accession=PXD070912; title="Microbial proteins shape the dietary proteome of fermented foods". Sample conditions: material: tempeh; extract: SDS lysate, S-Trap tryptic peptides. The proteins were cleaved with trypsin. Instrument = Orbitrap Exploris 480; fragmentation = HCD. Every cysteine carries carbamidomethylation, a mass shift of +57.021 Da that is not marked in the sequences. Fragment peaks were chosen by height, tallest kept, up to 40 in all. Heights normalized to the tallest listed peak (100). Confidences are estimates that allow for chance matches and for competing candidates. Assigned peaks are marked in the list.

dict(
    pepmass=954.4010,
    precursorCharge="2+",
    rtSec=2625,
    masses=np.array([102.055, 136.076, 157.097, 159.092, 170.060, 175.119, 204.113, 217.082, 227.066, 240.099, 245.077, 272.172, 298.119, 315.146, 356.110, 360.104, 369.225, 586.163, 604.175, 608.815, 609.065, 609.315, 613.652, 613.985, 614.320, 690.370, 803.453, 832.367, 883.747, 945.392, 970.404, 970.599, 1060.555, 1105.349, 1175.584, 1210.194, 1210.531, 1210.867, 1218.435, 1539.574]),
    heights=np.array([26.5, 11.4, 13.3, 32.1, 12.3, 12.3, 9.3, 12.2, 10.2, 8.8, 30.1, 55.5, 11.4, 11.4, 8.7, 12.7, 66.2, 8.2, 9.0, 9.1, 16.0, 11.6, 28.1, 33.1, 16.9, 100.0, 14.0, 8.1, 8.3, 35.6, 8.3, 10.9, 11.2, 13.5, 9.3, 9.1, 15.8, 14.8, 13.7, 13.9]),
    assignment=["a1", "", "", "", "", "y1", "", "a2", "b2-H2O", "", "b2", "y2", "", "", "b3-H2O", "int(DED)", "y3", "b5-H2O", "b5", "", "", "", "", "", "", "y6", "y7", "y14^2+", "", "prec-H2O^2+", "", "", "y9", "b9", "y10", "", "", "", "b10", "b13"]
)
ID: EDEDDEDEQIPSHPPR (99%)
Error: +3.0 ppm
Bond coverage: 9 of 15
Precursor neutral mass: 1906.787 Da